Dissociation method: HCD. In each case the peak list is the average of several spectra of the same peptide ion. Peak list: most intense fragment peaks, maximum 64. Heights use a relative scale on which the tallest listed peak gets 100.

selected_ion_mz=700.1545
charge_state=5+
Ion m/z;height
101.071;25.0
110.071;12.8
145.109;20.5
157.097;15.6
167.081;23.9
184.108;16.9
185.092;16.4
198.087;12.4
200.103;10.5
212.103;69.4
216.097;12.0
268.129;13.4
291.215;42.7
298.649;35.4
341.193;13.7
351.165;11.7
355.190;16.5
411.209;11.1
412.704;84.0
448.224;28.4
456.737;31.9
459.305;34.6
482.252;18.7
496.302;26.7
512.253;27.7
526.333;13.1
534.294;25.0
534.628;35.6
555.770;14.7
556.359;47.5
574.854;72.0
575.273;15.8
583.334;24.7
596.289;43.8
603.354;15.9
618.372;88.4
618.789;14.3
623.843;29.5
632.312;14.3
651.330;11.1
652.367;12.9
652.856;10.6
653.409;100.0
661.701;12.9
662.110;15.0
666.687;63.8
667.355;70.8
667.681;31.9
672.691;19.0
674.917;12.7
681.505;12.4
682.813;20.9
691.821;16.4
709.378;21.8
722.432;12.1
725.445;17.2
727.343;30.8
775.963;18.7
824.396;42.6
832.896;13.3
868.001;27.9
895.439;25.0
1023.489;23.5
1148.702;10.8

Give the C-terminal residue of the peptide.
Lysine (K)

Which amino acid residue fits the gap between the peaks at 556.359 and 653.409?
The spacing of 97.050 matches proline (P), whose residue mass is 97.053.

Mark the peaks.
ion	m/z
y1 +K[iTRAQ4plex]	291.22
y3 +PA	459.31
y4 +P	556.36
y5 +P	653.41
y9^2+	623.84
y10^2+ +S	667.36
b2 +[iTRAQ4plex]-EH	411.21
b3 +A	482.25
b4 +N	596.29
b4^2+	298.65
b5 +I	709.38
b5^2+	355.19
b6 +D	824.40
b6^2+	412.70
b7 +A	895.44
b7^2+	448.22
b8 +Q	1023.49
b8^2+	512.25
b9^2+ +S	555.77
b12^2+ +GSQ	691.82
b13^2+ +A	727.34
b15^2+ +PN	832.90
y6-98	722.43
y8-98^2+	526.33
y9-98	1148.70
y9-98^2+	574.85
y10-98^2+	618.37
y11-98^2+	674.92
y12-98^2+	725.45
y13-98^2+	775.96
y15-98^2+	868.00
b10-18^2+	575.27
b11-18^2+	618.79
b12-18^2+	682.81
internal PS-28	157.10
internal PS-18	167.08
internal PN-28	184.11
internal PS	185.09
internal QS-18	198.09
internal AQ	200.10
internal PN	212.10
internal QS	216.10
immonium Q	101.07
immonium H	110.07
whole tag	145.11

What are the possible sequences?
[iTRAQ4plex]-EHANIDAQSGSQAPNPSTTISPGK[iTRAQ4plex]S[Phospho]PPPAK[iTRAQ4plex]
Chance of being right: 0.99
Other possibilities: none

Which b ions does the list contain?
b2, b3, b4, b5, b6, b7, b8, b9, b12, b13 and b15.

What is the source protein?
NAD-dependent protein deacetylase sirtuin-2 (Sirt2, Q8VDQ8), residues 348 to 377.

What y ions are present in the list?
y1, y3, y4, y5, y9 and y10.